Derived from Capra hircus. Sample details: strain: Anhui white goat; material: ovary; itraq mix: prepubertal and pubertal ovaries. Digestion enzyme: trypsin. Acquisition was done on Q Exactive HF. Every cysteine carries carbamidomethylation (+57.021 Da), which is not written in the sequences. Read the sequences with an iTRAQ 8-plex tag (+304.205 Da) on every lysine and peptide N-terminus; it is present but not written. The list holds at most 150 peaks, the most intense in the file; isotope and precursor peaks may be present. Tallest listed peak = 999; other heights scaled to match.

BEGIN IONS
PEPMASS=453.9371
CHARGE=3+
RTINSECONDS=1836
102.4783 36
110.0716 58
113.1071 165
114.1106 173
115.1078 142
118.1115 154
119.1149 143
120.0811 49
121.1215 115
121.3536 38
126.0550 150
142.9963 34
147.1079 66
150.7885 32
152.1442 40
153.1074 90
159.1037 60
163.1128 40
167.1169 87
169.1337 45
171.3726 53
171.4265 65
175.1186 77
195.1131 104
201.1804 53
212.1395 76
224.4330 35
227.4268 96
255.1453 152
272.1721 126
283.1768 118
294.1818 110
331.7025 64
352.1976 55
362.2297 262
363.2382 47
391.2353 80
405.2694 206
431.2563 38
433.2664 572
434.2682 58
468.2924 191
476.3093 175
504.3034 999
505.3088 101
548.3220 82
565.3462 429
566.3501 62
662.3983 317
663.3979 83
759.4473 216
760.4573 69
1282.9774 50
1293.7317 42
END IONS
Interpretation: GAAPPPPPVPR
Match probability: 99%
Modified residues: only the fixed ones
Formula: C56[13C]7H102N17[15N]O15
Calculated monoisotopic mass: 1358.7977 Da
Explained intensity: 81%
Bond coverage: 9 of 10
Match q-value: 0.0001
Stretches of unproven order: P8-V9
Annotated peaks:
b3 504.3034
b2 433.2664
y5 565.3462
y6 662.3983
b1 362.2297
y7 759.4473
a2 405.2694
y4 468.2924
a3 476.3093
tag reporter 114.1106
tag reporter 113.1071
tag reporter 118.1115
y2-NH3 255.1453
tag reporter 119.1149
tag reporter 115.1078
y2 272.1721
y5 2+ 283.1768
tag reporter 121.1215
internal PPV 294.1818
internal PP 195.1131
b3 isotope 505.3088
internal PP-CO 167.1169
y6 isotope 663.3979
y5-NH3 548.3220
internal PPPV 391.2353
y1 175.1186
y7 isotope 760.4573
y6 2+ 331.7025
y5 isotope 566.3501
b2 isotope 434.2682